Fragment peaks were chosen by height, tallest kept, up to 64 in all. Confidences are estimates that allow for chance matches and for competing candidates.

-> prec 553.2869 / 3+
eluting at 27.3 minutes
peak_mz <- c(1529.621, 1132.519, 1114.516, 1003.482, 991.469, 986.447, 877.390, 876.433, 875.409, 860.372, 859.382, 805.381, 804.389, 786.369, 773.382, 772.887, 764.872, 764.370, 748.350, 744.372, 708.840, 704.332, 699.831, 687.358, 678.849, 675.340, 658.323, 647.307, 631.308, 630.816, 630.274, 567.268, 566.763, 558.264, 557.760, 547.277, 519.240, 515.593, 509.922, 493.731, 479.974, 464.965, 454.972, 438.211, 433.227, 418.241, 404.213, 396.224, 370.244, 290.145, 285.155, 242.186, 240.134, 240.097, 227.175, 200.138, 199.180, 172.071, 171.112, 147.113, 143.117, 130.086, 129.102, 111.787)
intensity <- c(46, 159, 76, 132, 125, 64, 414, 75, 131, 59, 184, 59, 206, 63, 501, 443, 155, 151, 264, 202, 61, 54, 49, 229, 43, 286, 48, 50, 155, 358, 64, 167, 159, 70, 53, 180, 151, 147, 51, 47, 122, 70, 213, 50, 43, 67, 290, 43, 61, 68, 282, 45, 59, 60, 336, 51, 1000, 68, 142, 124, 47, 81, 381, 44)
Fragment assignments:
147.113: y1
418.241: y3
547.277: y4
675.340: y5
804.389: y6
875.409: y7
438.211: y7^2
1003.482: y8
1132.519: y9
566.763: y9^2
630.816: y10^2
687.358: y11^2
744.372: y12^2
772.887: y13^2
515.593: y13^3
171.112: b2
285.155: b3
129.102: y1-H2O
130.086: y1-NH3
658.323: y5-NH3
786.369: y6-H2O
986.447: y8-NH3
493.731: y8-NH3^2
1114.516: y9-H2O
557.760: y9-H2O^2
678.849: y11-NH3^2
764.370: y13-NH3^2
143.117: a2
558.264: y9-H2O^2 iso1
567.268: y9^2 iso1
764.872: y13-NH3^2 iso1
773.382: y13^2 iso1
Best hit: LGNLKQ(deam)QAEQERDK
How sure: 0.95
PTMs: deamidation on Q6; Elemental formula: C68H116N22O26; Bond coverage: 12 of 13; Protein: Outer kinetochore KNL1 complex subunit ZWINT (ZWINT, O95229); Residues: 192-205; Organism: Homo sapiens; Order not fixed by the main ion series: R12-D13

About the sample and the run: The material is from Homo sapiens. Proteins were subjected to digestion with trypsin. Peptide fragmentation: HCD.